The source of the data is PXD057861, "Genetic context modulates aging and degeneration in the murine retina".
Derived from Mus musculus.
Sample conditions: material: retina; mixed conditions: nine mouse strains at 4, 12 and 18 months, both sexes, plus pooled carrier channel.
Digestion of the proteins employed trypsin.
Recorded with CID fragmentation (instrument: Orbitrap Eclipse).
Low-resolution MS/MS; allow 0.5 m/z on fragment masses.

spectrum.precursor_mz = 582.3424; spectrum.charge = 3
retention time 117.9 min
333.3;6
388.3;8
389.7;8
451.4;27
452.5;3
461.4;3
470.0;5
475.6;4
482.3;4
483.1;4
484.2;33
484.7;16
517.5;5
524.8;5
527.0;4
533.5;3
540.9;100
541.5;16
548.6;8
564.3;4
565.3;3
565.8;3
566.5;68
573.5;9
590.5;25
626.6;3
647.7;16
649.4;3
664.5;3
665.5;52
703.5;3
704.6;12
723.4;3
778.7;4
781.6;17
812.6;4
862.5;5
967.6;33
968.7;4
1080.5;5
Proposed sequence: [TMTpro]-FSELWIVDK[TMTpro] (confident, 99%)
PTMs: a TMTpro tag on the N-terminus and a TMTpro tag on K9
Formula: C71[13C]14H131N13[15N]4O21
Matched intensity: 73%
Backbone bonds with an ion: 6 of 8
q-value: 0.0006
From protein: Antiviral innate immune response receptor RIG-I (Rigi, Q6Q899)
Protein positions: 182-190
Species: Mus musculus
Observed mass: 1744.005 Da
Residues the ladder does not order: S2-L4
Annotation: y1 = 451.4, y2 = 566.5, y3 = 665.5, y3++ = 333.3, y4 = 778.7, y5++ = 483.1, y8++ = 647.7, b4 = 781.6, b5 = 967.6, b5++ = 484.2, b6++ = 540.9, b7++ = 590.5, y1 iso1 = 452.5, b5 iso1 = 968.7